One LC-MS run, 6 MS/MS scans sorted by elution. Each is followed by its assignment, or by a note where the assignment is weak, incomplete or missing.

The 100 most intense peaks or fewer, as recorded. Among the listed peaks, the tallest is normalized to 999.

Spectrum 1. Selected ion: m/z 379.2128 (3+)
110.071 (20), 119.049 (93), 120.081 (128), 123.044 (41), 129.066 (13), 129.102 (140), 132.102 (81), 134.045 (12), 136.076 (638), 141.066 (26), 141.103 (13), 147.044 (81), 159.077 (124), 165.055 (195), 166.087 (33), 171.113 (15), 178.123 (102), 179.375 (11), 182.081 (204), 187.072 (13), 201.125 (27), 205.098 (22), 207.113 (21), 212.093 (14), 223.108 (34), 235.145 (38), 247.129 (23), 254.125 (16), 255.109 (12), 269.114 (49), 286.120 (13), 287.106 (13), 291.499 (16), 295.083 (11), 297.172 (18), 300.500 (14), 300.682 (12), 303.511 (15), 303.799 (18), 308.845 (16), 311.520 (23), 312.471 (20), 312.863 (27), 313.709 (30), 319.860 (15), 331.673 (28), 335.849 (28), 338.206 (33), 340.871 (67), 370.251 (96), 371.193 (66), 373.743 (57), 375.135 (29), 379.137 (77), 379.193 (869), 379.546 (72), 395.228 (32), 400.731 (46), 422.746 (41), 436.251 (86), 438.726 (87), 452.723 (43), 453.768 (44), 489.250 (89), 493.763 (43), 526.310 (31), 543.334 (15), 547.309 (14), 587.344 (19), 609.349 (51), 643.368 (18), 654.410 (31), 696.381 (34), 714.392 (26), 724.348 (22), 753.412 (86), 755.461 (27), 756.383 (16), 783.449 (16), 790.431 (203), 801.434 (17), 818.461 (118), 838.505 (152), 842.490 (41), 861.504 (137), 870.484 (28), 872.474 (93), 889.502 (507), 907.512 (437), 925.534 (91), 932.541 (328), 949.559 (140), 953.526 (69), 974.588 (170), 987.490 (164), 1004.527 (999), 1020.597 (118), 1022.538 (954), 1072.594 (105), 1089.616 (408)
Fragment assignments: y1+ = 132.102; y2+ = 247.129; y7+ = 949.559; y8+ = 1020.597; y8+++ = 340.871; b2+ = 187.072; b5++ = 331.673; b6+ = 790.431; b7+ = 889.502; b8+ = 1004.527; y7-NH3+ = 932.541; b7-NH3+ = 872.474; b7-H2O++ = 436.251; b8-H2O++ = 493.763; a2+ = 159.077; a7+ = 861.504; internal AYRR = 547.309; imm Y = 136.076
Rank 1: DAYRRKVDL, 0.85
Modified residues: none | Chemical formula: C49H82N16O15 | Source protein: TBC1 domain family member 31 (TBC1D31, Q96DN5) | Residues the ladder does not order: Y3-R5

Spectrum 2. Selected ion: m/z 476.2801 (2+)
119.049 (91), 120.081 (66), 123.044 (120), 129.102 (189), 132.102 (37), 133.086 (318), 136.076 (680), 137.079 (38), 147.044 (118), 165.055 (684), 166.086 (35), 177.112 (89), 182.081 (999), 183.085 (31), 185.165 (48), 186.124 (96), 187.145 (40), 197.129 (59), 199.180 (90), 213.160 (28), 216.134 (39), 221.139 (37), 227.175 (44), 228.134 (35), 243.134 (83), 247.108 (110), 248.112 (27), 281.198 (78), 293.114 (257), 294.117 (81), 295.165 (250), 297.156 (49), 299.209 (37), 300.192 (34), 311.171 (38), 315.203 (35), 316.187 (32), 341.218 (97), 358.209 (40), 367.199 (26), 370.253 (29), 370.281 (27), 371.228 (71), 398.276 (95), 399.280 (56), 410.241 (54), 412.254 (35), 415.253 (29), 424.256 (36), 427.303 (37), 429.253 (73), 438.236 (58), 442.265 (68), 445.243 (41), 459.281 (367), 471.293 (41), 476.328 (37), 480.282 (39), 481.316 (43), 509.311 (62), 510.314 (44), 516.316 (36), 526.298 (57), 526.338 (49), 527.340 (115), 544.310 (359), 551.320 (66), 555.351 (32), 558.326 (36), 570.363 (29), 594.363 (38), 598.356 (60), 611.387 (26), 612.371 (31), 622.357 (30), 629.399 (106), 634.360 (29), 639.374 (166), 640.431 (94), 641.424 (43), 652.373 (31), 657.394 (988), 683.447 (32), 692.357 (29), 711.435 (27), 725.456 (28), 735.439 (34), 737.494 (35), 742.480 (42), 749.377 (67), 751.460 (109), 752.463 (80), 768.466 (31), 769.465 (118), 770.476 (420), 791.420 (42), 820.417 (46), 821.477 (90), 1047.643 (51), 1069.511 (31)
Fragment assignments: y1+ = 182.081; y2+ = 295.165; b2+ = 216.134; b4+ = 358.209; b5+ = 445.243; b6+ = 544.310; b7+ = 657.394; b8+ = 770.476; b6-H2O+ = 526.298; a6+ = 516.316; a7+ = 629.399; a8+ = 742.480; internal VL-CO = 185.165; internal LL-CO = 199.180; internal VL = 213.160; internal LL = 227.175; internal SVL = 300.192; internal ASVL = 371.228; imm Y = 136.076; imm Y 13C = 137.079; y1+ 13C = 183.085
Rank 1: SKAASVLLY, 0.98
Modified residues: none | Chemical formula: C44H74N10O13 | Source protein: Plakophilin-2 (PKP2, Q99959) | Residues the ladder does not order: S1-K2

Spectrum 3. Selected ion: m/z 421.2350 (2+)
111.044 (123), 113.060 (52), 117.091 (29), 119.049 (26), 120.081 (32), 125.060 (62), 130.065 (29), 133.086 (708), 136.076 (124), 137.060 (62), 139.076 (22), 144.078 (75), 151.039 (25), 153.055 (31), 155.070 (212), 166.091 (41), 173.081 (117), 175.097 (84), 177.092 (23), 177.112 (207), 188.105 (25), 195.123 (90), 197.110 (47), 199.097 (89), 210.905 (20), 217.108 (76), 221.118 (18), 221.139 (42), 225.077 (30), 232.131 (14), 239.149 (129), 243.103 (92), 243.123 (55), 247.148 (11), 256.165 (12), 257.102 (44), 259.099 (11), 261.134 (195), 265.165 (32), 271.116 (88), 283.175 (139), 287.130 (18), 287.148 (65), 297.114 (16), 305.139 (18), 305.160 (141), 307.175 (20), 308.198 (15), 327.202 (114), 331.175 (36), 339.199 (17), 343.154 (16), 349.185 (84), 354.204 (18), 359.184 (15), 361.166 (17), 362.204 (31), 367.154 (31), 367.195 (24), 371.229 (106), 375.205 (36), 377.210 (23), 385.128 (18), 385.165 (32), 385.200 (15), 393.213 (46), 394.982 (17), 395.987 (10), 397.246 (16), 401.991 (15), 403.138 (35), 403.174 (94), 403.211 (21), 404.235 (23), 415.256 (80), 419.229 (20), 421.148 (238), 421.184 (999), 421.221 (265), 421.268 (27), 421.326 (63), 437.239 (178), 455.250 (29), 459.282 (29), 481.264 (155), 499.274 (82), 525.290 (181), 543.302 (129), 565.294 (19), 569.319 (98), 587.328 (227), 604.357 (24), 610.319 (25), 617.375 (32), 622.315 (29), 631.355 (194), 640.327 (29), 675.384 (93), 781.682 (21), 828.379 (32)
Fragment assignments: none
Rank 1: unidentified

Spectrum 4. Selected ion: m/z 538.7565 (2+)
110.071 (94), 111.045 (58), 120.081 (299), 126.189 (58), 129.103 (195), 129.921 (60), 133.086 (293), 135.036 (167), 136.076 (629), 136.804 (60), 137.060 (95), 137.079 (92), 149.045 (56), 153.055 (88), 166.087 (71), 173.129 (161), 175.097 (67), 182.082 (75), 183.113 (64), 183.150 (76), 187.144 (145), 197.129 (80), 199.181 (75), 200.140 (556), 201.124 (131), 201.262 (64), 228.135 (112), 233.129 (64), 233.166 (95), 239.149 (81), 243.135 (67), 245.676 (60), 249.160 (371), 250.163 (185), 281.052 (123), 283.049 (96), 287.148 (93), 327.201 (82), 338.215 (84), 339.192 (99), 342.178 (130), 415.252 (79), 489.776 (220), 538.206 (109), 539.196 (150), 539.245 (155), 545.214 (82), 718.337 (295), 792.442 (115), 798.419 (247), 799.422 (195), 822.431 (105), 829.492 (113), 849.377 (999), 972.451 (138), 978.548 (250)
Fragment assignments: none
Rank 1: unidentified

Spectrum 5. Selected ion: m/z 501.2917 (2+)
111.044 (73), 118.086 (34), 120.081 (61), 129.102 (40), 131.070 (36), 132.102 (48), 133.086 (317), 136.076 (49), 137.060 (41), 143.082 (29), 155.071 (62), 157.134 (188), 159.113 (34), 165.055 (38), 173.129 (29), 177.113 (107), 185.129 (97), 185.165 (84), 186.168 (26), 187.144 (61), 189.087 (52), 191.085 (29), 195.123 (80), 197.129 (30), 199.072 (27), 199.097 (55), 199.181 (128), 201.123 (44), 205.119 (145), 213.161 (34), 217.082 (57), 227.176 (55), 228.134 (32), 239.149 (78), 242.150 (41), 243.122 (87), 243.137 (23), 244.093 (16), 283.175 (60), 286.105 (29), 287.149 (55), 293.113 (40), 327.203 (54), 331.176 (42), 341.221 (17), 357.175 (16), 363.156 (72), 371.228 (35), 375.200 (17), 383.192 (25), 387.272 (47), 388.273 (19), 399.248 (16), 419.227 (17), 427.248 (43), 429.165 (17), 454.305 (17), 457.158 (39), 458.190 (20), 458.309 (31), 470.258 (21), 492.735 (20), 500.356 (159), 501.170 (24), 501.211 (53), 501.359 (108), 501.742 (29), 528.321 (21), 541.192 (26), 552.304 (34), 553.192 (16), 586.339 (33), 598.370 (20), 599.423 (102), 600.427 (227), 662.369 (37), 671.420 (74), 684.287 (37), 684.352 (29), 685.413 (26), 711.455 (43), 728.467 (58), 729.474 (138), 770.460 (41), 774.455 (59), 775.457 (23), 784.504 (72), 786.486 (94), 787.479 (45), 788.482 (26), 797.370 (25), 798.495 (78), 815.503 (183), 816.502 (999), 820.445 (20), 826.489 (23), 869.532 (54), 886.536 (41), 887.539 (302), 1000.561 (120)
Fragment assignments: none
Rank 1: not identified
Seems to contain ions of: LASEVLRVL (2+, m/z 500.31): y1+ = 132.102; b2+ = 185.129; y3+ = 387.272; y4+ = 500.356; y5+ = 599.423; y6+ = 728.467; y7+ = 815.503; y8+ = 886.536

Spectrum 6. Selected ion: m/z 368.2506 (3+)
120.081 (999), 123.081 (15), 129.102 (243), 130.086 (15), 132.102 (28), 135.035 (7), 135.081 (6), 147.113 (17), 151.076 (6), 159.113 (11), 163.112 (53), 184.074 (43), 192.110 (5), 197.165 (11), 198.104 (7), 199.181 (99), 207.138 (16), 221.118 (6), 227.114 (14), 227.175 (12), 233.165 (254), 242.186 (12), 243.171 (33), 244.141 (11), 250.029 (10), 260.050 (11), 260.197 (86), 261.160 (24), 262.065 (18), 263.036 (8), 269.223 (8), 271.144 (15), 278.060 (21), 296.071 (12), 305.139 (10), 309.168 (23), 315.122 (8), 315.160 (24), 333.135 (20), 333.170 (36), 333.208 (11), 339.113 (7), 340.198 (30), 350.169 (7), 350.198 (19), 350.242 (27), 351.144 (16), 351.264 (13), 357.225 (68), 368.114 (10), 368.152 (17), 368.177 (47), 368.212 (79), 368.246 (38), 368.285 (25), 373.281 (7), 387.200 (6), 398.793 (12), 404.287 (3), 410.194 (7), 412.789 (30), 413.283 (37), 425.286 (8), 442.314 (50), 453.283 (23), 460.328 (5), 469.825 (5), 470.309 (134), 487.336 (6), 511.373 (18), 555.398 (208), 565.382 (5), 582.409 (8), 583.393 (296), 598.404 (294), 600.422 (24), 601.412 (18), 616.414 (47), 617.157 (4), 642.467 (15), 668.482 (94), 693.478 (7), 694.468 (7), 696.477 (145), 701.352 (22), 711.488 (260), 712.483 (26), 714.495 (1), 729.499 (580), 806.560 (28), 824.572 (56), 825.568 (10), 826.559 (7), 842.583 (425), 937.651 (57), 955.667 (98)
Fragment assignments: y1+ = 132.102; y2+ = 260.197; y3+ = 373.281; y5+ = 642.467; y6+ = 729.499; y7+ = 842.583; y8+ = 955.667; b2+ = 261.160; y2-H2O+ = 242.186; y2-NH3+ = 243.171; y6-H2O+ = 711.488; y7-H2O+ = 824.572; y7-H2O++ = 412.789; y7-NH3++ = 413.283; y8-H2O+ = 937.651; y8-NH3++ = 469.825; b6-NH3++ = 357.225; a2+ = 233.165; internal LI-CO = 199.181; internal LI = 227.175; internal SR = 244.141; internal LISR = 470.309; internal RLIK = 511.373; imm F = 120.081; y7-H2O+ 13C = 825.568
Rank 1: FLISRLIKL, 0.90
Modified residues: none | Chemical formula: C54H95N13O11 | Residues the ladder does not order: R5-L6

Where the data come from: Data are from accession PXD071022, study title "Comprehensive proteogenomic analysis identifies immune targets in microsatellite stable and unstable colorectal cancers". Species of origin: Homo sapiens. Frozen tumour tissue was homogenised and lysed in CHAPS. MHC I complexes were immunoprecipitated with W6/32, eluted with acid and peptides desalted on C18 stage tips. Runs used a nanoLC Aurora 25 cm C18 column with a 106 min gradient on an Orbitrap Ascend in DDA mode. Sample conditions: material: primary tumor tissue (colon); clinical group: colorectal adenocarcinoma; extract: HLA class I peptides (W6/32 immunoprecipitation). The peptides were not produced by a protease digestion step. Data were collected on Orbitrap Ascend.